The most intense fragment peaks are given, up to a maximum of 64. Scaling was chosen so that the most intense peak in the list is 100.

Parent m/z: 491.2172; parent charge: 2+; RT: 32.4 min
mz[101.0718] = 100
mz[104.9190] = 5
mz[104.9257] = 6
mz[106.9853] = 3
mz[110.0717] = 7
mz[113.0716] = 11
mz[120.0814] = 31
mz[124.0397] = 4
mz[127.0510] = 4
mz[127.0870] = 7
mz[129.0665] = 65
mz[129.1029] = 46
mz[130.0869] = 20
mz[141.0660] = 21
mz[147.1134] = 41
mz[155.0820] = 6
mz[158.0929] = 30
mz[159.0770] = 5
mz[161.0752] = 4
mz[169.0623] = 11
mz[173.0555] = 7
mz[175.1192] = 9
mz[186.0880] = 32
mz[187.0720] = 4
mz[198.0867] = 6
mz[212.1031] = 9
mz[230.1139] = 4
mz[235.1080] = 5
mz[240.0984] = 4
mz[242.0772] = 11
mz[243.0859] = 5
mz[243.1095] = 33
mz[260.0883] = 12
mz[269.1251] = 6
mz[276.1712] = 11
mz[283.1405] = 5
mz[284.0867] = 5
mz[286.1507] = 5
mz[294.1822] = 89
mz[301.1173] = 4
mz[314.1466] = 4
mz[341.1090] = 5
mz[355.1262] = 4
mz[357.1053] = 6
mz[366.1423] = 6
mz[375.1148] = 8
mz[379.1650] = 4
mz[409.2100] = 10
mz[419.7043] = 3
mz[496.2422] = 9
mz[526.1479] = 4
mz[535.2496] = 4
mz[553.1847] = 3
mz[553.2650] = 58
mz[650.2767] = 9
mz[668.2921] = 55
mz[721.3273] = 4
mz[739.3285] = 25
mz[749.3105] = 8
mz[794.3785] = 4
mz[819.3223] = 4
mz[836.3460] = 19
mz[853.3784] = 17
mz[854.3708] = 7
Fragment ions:
147.1134,y1
294.1822,y2
409.2100,y3
496.2422,y4
553.2650,y5
668.2921,y6
739.3285,y7
853.3784,y8
129.0665,b2
243.1095,b3
314.1466,b4
129.1029,y1-H2O
130.0869,y1-NH3
276.1712,y2-H2O
535.2496,y5-H2O
650.2767,y6-H2O
836.3460,y8-NH3
101.0718,a2
286.1507,a4
158.0929,AN-CO internal
159.0770,AD-CO internal
173.0555,DG internal
186.0880,AN internal
187.0720,AD internal
242.0772,DGS-H2O internal
260.0883,DGS internal
301.1173,NAD internal
375.1148,DGSD internal
120.0814,Imm-F
Likeliest peptide: GANADGSDFK [confident, 99%]
Modifications: none
Molecular formula: C40H60N12O17
Calculated mass: 980.4199 Da
Error: -0.1 ppm
Explained intensity: 78%
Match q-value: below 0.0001
Organism: Bordetella bronchiseptica
Precursor neutral mass: 980.420 Da

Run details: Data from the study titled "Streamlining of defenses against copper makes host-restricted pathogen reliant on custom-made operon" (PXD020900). The sample comes from Bordetella bronchiseptica. Experimental condition: material: cells; medium: Stainer-Scholte medium. Digestion was done with trypsin. The instrument in this experiment was Q Exactive.